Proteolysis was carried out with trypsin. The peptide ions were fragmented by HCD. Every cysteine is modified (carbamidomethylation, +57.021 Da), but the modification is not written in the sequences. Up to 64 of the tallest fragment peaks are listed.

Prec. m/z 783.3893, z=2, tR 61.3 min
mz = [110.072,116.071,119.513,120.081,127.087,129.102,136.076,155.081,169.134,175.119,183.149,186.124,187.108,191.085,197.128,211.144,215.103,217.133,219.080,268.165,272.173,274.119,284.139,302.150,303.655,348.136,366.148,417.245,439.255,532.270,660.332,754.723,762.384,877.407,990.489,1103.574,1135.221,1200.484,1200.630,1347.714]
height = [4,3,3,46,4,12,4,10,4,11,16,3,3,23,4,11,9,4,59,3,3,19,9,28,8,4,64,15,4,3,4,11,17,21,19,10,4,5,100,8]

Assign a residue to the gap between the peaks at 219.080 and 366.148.
gap=147.068; residue=phenylalanine (F); residue mass=147.068

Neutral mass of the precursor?
Using (m/z − 1.00728) × 2, the mass is 1564.764 Da.

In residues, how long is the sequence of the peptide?
Length: 13 residues.

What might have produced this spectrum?
M[Oxidation]AFPLLDMVDLER [firm, 99%]

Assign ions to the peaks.
immonium F 120.081, b2-CH4SO 155.081, y1 175.119, int. PL-CO 183.149, int. VD-CO 187.108, a2 191.085, int. PL 211.144, int. VD 215.103, b2 219.080, b3-CH4SO 302.150, b3-H2O 348.136, b3 366.148, y3 417.245, int. PLLD 439.255, y4 532.270, y6 762.384, y7 877.407, y8 990.489, y9 1103.574, y10 1200.630

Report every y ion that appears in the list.
y1, y3, y4, y6, y7, y8, y9 and y10.

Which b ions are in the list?
b2 and b3.